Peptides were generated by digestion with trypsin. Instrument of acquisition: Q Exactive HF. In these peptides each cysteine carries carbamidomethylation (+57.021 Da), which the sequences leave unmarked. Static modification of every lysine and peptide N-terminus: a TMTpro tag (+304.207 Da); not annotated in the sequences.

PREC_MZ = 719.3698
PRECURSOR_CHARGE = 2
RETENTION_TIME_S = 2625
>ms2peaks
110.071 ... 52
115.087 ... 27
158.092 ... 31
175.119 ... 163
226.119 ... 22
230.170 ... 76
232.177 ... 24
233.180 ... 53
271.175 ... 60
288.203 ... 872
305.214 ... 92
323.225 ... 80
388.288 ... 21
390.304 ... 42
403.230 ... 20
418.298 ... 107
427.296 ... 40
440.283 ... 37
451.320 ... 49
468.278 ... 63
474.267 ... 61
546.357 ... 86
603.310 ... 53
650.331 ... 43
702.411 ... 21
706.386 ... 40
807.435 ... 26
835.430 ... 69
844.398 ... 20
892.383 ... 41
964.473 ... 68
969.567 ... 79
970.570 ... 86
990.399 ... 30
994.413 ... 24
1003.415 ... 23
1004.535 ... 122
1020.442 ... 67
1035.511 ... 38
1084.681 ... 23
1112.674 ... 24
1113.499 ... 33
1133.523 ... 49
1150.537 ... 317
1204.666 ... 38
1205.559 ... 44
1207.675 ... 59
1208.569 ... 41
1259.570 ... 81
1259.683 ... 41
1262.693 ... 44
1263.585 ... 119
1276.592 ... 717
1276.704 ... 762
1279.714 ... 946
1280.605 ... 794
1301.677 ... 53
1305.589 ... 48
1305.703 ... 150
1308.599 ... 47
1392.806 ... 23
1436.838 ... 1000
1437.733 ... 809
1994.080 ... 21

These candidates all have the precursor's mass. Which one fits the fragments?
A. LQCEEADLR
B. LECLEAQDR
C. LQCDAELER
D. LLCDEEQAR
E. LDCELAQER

LQCEEADLR (A). Matched ions (b and y): 14 for A, 3 for B, 6 for C, 3 for D and 3 for E.

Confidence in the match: very high, 99%
Explained peaks:
* 175.119 = y1
* 288.203 = y2
* 403.230 = y3
* 474.267 = y4
* 603.310 = y5
* 892.383 = y7
* 1020.442 = y8
* 418.298 = b1
* 546.357 = b2
* 706.386 = b3
* 835.430 = b4
* 964.473 = b5
* 1035.511 = b6
* 1150.537 = b7
* 158.092 = y1-NH3
* 271.175 = y2-NH3
* 1003.415 = y8-NH3
* 390.304 = a1
* 807.435 = a4
* 1437.733 = p
* 305.214 = intact tag